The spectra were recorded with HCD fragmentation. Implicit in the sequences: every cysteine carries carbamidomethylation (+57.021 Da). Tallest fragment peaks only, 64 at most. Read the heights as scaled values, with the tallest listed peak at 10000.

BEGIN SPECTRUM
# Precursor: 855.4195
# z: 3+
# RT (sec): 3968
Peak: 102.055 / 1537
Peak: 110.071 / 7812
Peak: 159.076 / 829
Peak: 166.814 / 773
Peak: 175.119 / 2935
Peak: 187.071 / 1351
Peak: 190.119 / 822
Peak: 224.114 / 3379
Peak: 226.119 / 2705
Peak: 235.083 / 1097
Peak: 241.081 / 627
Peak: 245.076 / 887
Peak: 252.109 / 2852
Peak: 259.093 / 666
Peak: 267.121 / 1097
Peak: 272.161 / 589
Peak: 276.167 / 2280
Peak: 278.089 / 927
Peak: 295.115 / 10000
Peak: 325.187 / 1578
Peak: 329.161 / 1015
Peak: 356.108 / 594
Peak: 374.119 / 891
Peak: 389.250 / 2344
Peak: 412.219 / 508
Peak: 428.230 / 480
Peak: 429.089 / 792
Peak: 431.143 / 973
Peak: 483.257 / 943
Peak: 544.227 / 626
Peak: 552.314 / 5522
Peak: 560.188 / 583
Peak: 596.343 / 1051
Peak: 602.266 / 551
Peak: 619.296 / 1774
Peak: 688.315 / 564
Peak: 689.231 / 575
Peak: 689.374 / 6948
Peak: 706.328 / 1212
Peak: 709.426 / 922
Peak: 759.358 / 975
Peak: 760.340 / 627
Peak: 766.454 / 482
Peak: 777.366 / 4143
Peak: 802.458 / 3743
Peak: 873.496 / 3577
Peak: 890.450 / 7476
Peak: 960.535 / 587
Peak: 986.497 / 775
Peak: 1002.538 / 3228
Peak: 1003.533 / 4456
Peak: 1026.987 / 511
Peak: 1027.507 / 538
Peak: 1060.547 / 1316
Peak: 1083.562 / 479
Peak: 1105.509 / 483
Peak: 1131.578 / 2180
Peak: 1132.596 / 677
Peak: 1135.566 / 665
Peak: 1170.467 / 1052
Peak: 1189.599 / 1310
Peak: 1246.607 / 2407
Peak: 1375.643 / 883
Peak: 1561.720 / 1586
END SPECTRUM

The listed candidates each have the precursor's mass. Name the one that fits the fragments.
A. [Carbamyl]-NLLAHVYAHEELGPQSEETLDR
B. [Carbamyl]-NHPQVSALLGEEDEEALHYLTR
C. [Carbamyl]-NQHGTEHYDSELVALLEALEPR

(B)
b and y ions matched: 1 for A, 21 for B and 1 for C.

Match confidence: 0.99
What each peak is: 102.055 [imm E] | 110.071 [imm H] | 159.076 [SA internal] | 175.119 [y1] | 187.071 [GE internal] | 226.119 [PQ internal] | 241.081 [EE-H2O internal] | 245.076 [ED internal] | 259.093 [EE internal] | 267.121 [a2] | 272.161 [SAL internal] | 276.167 [y2] | 278.089 [b2-NH3] | 295.115 [b2] | 325.187 [PQV internal] | 356.108 [EED-H2O internal] | 374.119 [EED internal] | 389.250 [y3] | 412.219 [PQVS internal] | 431.143 [GEED internal] | 483.257 [PQVSA internal] | 552.314 [y4] | 596.343 [PQVSAL internal] | 602.266 [b5-NH3] | 619.296 [b5] | 689.374 [y5] | 706.328 [b6] | 759.358 [b7-H2O] | 760.340 [b7-NH3] | 777.366 [b7] | 802.458 [y6] | 873.496 [y7] | 890.450 [b8] | 1002.538 [y8] | 1003.533 [b9] | 1060.547 [b10] | 1131.578 [y9] | 1135.566 [y20²⁺] | 1189.599 [b11] | 1246.607 [y10] | 1375.643 [y11] | 1561.720 [y13]